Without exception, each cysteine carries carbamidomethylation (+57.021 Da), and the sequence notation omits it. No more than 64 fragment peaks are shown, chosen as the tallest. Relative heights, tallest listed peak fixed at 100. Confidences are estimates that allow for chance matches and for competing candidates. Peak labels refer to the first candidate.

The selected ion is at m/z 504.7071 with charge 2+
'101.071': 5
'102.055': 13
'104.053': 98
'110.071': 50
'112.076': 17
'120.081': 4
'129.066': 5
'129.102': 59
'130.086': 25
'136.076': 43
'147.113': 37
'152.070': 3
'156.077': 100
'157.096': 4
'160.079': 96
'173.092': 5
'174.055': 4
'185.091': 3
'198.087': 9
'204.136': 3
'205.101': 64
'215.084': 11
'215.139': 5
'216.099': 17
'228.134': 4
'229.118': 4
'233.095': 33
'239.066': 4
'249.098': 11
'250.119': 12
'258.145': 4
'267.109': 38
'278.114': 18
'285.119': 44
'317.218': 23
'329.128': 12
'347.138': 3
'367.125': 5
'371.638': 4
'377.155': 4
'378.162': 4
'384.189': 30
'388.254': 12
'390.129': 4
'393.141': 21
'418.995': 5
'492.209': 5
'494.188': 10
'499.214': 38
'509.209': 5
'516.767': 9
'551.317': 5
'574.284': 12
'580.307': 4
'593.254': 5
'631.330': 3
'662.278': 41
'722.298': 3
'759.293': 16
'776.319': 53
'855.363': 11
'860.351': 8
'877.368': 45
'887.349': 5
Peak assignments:
mz,ion
156.077,y_1 +H
285.119,y_2 +E
384.189,y_3 +V
499.214,y_4 +D
662.278,y_5 +Y
776.319,y_6 +N
877.368,y_7 +T
233.095,b_2 +MT
347.138,b_3 +N
267.109,y_2-H2O
759.293,y_6-NH3
215.084,b_2-H2O
329.128,b_3-H2O
205.101,a_2
198.087,internal TN-H2O
216.099,internal TN
229.118,internal VE
250.119,internal NY-CO
278.114,internal NY
393.141,internal NYD
492.209,internal NYDV
494.188,internal TNYD
102.055,imm. E
104.053,imm. M
110.071,imm. H
136.076,imm. Y
Proposed peptides: {"MTNYDVEH": "99%"}
Modified residues: none
Precursor error: -2.2 ppm
Matched intensity: 66%
Bond coverage: 7 of 7
Source protein: Annexin A6 (ANXA6, P08133)
Position in protein: 569-576
Taxon: Homo sapiens

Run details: The sample material stems from Homo sapiens. Experimental condition: method: Q Exactive, LC-MS/MS. Peptides were fragmented with HCD.